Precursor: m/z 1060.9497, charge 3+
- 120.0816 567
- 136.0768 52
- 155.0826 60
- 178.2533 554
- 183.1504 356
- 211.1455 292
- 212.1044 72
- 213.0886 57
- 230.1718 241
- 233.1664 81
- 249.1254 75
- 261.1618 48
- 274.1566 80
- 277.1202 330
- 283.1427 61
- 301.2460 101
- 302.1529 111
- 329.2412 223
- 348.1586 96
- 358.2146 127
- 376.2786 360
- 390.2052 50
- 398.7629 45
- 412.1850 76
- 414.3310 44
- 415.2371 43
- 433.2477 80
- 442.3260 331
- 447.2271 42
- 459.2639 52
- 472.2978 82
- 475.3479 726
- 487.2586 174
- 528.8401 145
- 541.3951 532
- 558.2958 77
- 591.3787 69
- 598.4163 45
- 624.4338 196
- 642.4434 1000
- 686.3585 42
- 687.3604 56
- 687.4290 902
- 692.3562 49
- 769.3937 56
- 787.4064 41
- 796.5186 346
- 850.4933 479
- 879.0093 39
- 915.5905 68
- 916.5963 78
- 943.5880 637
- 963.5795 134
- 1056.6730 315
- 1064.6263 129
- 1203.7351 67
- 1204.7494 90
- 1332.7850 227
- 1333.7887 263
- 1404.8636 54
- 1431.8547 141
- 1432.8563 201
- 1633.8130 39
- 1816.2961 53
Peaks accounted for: 120.0816 -> immonium F, 136.0768 -> immonium Y, 155.0826 -> int PG, 183.1504 -> int PI-28, 211.1455 -> int PI, 213.0886 -> int PD, 230.1718 -> intact tag, 233.1664 -> int FL-28, 249.1254 -> int FE-28, 261.1618 -> int FL, 277.1202 -> int FE, 301.2460 -> a(1), 302.1529 -> int PGF, 329.2412 -> b(1), 348.1586 -> int FEA, 358.2146 -> int PIF, 376.2786 -> y(1), 390.2052 -> int LFE, 414.3310 -> a(2), 415.2371 -> int PGFL, 442.3260 -> b(2), 475.3479 -> y(2), 487.2586 -> int PIFE, 541.3951 -> b(3), 558.2958 -> int PIFEA, 624.4338 -> b(4)-18, 642.4434 -> b(4), 686.3585 -> int PIFEAQ, 687.4290 -> y(4), 796.5186 -> b(6), 850.4933 -> y(5), 915.5905 -> a(7), 916.5963 -> a(7) 13C, 943.5880 -> b(7), 963.5795 -> y(6), 1056.6730 -> b(8), 1064.6263 -> y(7), 1203.7351 -> b(9), 1332.7850 -> b(10), 1333.7887 -> b(10) 13C, 1431.8547 -> b(11), 1432.8563 -> b(11) 13C
ID: (+229.16)-VIVTPGFLFEVPIFEAQTIYPDVK(+229.16)
Estimated confidence: 0.99
Modifications: a TMT 6/10/11-plex tag on the N-terminus and a TMT 6/10/11-plex tag on K24 | Calculated mass: 3179.7928 Da | Share of listed intensity explained: 85% | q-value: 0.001 | Organism: Desulfitobacterium hafniense | Neutral mass: 3179.827 Da

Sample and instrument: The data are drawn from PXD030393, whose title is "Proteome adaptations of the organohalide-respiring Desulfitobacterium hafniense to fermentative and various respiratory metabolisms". Taxonomy: Desulfitobacterium hafniense DCB-2. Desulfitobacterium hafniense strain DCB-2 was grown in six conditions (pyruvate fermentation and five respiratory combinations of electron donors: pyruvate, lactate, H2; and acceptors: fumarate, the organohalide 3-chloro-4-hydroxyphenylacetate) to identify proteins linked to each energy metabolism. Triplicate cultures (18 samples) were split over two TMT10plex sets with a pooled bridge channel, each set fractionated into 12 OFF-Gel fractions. Sample details: strain: DCB-2; material: cells; extract: OFF-Gel peptide fraction; fraction: 01. Cleavage enzyme: trypsin. Instrument: Orbitrap Fusion Lumos, HCD.